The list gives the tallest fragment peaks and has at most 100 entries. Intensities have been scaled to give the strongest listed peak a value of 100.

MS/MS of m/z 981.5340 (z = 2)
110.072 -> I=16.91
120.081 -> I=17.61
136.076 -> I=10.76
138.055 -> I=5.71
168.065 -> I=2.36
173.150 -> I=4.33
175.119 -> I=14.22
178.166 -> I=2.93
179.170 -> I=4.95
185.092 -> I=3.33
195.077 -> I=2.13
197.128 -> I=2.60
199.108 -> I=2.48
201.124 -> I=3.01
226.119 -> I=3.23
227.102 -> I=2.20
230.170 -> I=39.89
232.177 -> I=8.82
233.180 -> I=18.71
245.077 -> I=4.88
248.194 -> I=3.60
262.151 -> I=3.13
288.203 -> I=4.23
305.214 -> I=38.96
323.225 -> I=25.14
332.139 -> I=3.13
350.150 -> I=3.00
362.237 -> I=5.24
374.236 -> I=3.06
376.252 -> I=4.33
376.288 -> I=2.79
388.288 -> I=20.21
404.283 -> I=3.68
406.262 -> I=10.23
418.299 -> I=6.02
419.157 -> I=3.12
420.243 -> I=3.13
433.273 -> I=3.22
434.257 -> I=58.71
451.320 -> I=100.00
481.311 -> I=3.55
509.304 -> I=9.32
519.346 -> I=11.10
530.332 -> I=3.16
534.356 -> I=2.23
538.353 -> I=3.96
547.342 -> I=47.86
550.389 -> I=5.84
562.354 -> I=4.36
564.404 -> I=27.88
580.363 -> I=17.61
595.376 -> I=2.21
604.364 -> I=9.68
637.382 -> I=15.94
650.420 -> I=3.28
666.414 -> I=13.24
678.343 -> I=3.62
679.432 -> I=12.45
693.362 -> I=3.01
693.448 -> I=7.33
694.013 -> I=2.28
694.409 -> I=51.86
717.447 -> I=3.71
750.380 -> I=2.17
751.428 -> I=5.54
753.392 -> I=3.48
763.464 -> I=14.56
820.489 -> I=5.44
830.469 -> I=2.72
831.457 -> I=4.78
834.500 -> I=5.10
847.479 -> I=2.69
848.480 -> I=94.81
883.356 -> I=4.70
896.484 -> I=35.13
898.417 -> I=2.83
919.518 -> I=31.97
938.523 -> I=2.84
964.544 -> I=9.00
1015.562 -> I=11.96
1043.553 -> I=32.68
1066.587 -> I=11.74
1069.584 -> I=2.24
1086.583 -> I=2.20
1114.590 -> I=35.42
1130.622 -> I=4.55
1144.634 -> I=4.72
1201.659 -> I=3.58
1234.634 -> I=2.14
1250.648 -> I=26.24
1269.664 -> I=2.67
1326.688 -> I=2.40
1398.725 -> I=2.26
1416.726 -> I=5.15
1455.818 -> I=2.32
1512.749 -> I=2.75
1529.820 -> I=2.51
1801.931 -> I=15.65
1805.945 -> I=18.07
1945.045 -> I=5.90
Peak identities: 451.320: y(1); 580.363: y(2); 637.382: y(3); 751.428: y(4); 848.480: y(5); 919.518: y(6); 1066.587: y(7); 434.257: b(1); 547.342: b(2); 694.409: b(3); 896.484: b(4); 1043.553: b(5); 1114.590: b(6); 562.354: y(2)-H2O; 830.469: y(5)-H2O; 831.457: y(5)-NH3; 1250.648: y(8)-H2O; 406.262: a(1); 519.346: a(2); 666.414: a(3); 1015.562: a(5); 350.150: int FW[+15.9949]; 120.081: immonium F; 305.214: tag ion
Rank 1: [+304.2071]-EIFW[+15.9949]FAPNGEK[+304.2071]
Confidence in the match: 90%
Formula: C81[13C]14H138N16[15N]4O24
Monoisotopic mass: 1961.0544 Da
Precursor mass error: -0.5 ppm
Explained intensity: 59%
Bonds covered: 10 of 10
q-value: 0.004
Protein: Neural cell adhesion molecule 1 (NCAM1, A0A9F5MQT0)
Protein positions: 49-59
Organism: Python bivittatus
Measured neutral mass: 1961.053 Da

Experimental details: The sample analysed here came from Python bivittatus. Peptides were produced with trypsin as the protease. Run on Q Exactive HF-X. The software merged each recognised isotope cluster into one peak at charge 1.